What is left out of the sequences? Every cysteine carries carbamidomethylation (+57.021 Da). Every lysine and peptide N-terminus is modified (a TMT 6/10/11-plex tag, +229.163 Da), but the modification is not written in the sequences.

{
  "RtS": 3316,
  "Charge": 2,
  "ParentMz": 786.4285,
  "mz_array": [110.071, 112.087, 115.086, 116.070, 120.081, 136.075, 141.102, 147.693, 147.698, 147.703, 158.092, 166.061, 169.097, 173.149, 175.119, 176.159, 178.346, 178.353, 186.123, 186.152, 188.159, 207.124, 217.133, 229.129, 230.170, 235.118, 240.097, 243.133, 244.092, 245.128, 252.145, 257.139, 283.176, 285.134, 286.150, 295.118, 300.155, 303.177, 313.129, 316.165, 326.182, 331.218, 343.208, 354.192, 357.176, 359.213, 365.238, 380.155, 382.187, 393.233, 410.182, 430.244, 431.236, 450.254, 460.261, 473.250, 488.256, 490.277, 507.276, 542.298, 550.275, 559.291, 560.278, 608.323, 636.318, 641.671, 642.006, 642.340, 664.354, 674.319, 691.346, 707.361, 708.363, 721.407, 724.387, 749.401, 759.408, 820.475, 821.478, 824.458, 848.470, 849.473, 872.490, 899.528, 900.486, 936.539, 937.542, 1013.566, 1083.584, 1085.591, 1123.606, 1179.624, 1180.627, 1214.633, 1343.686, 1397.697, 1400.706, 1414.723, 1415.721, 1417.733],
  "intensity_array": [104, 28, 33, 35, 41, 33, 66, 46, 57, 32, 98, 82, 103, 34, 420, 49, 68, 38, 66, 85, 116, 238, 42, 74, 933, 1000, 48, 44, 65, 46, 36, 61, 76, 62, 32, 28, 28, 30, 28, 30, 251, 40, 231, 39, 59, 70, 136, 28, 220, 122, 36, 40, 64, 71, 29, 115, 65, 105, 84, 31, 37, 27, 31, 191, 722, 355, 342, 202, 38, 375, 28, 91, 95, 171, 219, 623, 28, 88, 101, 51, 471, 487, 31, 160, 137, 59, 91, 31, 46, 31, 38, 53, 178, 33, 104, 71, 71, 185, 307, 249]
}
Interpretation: YGGELVPHFPAR
Confidence in the match: 0.99
Theoretical neutral mass: 1570.8459 Da | Precursor mass error: -2.2 ppm | Bonds covered: 9 of 11 | Species: Homo sapiens | Residues the ladder does not order: P7-H8, P10-A11
Peak assignments:
110.071  immonium H
112.087  immonium R-NH3
120.081  immonium F
136.075  immonium Y
158.092  y1-NH3
175.119  y1
229.129  y2-NH3
230.170  cleaved tag
244.092  int. GGE
300.155  int. GEL
316.165  int. FPA
326.182  y3-NH3
343.208  y3
357.176  int. GGEL
365.238  a1
382.187  int. PHF
393.233  b1
450.254  b2
460.261  y8-NH3^2+
473.250  y4-NH3
490.277  y4
507.276  b3
550.275  int. PHFPA
608.323  a4
636.318  b4
707.361  y6-NH3
721.407  a5
724.387  y6
749.401  b5
820.475  a6
848.470  b6
849.473  b6 iso1
936.539  y8
1179.624  y11
Probable co-eluting peptide: EEADLLLEQQR/2 at m/z 786.93, with y2 303.177, y3 431.236, b2 488.256, b3 559.291, y4 560.278, b4 674.319, y7 899.528, b6 900.486, b7 1013.566, y9 1085.591, y10 1214.633

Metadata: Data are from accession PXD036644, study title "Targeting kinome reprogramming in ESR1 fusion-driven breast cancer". Species listed for the study: Homo sapiens and Mus musculus. Proteins were cut into peptides with trypsin. Note that the data were acquired on LTQ Orbitrap with HCD fragmentation.